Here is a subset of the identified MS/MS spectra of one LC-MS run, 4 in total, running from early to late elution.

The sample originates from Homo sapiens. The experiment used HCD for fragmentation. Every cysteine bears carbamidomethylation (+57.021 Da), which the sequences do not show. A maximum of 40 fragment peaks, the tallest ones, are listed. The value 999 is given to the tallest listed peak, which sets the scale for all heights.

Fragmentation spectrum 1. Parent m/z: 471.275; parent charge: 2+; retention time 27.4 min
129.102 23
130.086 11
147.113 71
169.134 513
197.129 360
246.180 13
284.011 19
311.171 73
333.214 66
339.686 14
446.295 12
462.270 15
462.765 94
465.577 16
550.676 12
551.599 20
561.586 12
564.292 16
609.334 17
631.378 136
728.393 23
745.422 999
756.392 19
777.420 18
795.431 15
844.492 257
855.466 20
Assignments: 129.102 is y1-H2O; 130.086 is y1-NH3; 147.113 is y1; 169.134 is a2; 197.129 is b2; 246.180 is y2; 311.171 is b3; 333.214 is y3; 446.295 is y4; 462.270 is prec-H2O²⁺; 462.765 is prec-NH3²⁺; 609.334 is b6; 631.378 is y6; 728.393 is y7-NH3; 745.422 is y7; 777.420 is b8-H2O; 795.431 is b8; 844.492 is y8
ID: PVNGQISVK
Confidence: 99%
Competing matches: none
Intensity explained: 95%

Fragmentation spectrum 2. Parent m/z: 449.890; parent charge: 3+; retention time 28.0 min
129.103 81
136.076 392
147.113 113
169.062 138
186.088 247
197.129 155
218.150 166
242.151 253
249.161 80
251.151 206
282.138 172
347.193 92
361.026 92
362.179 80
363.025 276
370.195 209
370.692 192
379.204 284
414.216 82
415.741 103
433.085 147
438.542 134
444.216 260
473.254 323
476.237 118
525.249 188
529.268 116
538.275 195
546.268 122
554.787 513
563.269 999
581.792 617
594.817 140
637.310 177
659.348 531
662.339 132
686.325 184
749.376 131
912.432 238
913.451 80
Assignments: 129.103 is y1-H2O; 136.076 is imm. Y; 147.113 is y1; 169.062 is b2-NH3; 186.088 is b2; 218.150 is y2; 242.151 is int(QL); 251.151 is int(LH); 282.138 is y5²⁺; 347.193 is y3; 414.216 is int(LHY); 444.216 is prec-NH3³⁺; 476.237 is y4; 525.249 is y9²⁺; 563.269 is y5; 581.792 is y10²⁺; 637.310 is y11-NH3²⁺; 662.339 is y6; 686.325 is b6; 749.376 is y7; 912.432 is y8
ID: GQLHYSVSEEAK
Confidence: 99%
Competing matches: none
Intensity explained: 57%

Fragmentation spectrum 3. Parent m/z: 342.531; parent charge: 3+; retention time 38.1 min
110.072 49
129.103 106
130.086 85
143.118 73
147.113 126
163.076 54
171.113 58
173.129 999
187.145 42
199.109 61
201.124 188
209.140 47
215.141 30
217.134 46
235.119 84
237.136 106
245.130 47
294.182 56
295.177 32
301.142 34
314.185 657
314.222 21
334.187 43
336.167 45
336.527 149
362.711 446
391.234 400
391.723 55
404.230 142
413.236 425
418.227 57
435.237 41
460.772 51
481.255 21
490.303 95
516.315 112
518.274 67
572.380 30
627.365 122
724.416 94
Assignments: 110.072 is imm. H; 129.103 is y1-H2O; 130.086 is y1-NH3; 147.113 is y1; 171.113 is int(TP-CO); 173.129 is a2; 187.145 is int(LT-CO); 199.109 is int(TP); 201.124 is b2; 209.140 is int(HV-CO); 215.141 is int(LT); 217.134 is int(PF-CO); 235.119 is int(PH); 237.136 is int(HV); 245.130 is int(PF); 294.182 is y2; 314.185 is y5²⁺; 334.187 is int(PHV); 336.167 is int(TPH); 336.527 is prec-H2O³⁺; 362.711 is y6²⁺; 391.234 is y3; 404.230 is y7-H2O²⁺; 413.236 is y7²⁺; 435.237 is int(TPHV); 460.772 is y8-H2O²⁺; 481.255 is int(HVPF); 490.303 is y4; 518.274 is b5-H2O; 627.365 is y5; 724.416 is y6
ID: SLTPHVPFK
Confidence: 99%
Competing matches: none
Intensity explained: 91%

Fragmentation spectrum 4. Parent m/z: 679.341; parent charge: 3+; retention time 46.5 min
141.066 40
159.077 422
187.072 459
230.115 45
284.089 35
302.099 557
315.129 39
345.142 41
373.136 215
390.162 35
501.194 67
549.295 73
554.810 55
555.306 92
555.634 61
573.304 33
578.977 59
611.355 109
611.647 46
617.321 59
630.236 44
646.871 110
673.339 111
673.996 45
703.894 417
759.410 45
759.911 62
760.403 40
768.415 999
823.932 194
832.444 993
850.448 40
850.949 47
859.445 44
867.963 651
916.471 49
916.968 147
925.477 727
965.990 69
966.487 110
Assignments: 159.077 is a2; 187.072 is b2; 284.089 is b3-H2O; 302.099 is b3; 315.129 is int(DAQ); 345.142 is a4; 373.136 is b4; 501.194 is b5; 554.810 is y9²⁺; 578.977 is y15³⁺; 611.355 is y10²⁺; 617.321 is y16³⁺; 630.236 is b6; 646.871 is y11²⁺; 673.339 is prec-H2O³⁺; 703.894 is y12²⁺; 759.410 is y13-H2O²⁺; 759.911 is y13-H2O²⁺ M+1; 768.415 is y13²⁺; 823.932 is y14-NH3²⁺; 832.444 is y14²⁺; 859.445 is y15-NH3²⁺; 867.963 is y15²⁺; 916.471 is y16-H2O²⁺; 916.968 is y16-NH3²⁺; 925.477 is y16²⁺
ID: DADAQENALVSYSLVERR
Confidence: 90%
Competing matches: none
Intensity explained: 90%